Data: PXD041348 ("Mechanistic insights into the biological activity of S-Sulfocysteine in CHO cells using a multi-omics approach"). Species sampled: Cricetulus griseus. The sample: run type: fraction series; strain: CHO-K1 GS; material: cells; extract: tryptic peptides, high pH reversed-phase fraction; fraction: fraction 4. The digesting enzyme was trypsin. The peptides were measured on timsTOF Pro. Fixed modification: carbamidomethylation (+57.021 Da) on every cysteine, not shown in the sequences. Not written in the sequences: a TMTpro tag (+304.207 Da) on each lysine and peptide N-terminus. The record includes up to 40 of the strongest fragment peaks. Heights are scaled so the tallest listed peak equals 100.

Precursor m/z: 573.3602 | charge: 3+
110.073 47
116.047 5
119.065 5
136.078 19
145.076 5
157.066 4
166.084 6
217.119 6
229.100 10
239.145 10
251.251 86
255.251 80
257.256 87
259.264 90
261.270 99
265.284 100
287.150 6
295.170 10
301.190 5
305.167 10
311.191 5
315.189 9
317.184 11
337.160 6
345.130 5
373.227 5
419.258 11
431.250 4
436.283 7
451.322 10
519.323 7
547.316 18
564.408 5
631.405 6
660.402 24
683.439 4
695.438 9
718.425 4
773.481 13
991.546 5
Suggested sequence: NQLIIHMLK
Chance of being right: 0.99
Mods: only the fixed ones; Chemical formula: C66[13C]14H138N16[15N]4O18S; Theoretical neutral mass: 1717.0570 Da; Error: +1.0 ppm; Share of listed intensity explained: 17%; Cleavages seen: 7 of 8; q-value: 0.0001; Observed mass: 1717.059 Da
Ions assigned:
imm(H) 110.073
b1+ 419.258
y1+ 451.322
a2+ 519.323
b2+ 547.316
y2+ 564.408
b3+ 660.402
y3+ 695.438
b4+ 773.481